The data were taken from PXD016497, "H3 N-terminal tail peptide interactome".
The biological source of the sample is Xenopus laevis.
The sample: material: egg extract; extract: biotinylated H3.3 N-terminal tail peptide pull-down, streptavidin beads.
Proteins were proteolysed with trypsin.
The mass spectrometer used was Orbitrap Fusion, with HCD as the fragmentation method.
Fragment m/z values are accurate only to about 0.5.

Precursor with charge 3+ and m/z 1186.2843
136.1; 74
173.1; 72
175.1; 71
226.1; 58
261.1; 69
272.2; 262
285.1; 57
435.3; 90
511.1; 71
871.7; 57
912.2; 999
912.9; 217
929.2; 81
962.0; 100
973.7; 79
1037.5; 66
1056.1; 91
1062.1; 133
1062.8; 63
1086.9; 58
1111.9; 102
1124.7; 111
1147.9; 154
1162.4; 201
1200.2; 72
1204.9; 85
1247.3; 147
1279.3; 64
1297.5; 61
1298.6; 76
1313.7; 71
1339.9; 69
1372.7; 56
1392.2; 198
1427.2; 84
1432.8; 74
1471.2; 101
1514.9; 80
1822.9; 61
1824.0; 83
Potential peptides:
1. TVGSALSSAGMTSIAVN(deam)SVPPVSSSAPKPTSWAAIAR - very low
Observed mass: 3555.831 Da
Annotated peaks: {"y1": 175.1, "b6-H2O": 511.1, "y18++": 912.2, "y21++": 1062.8, "y22++": 1111.9, "y23++": 1147.9, "y26++": 1298.6, "y28++ or b30++": 1392.2, "y30++": 1471.2, "y31++": 1514.9, "y18": 1822.9, "y18 iso1": 1824.0}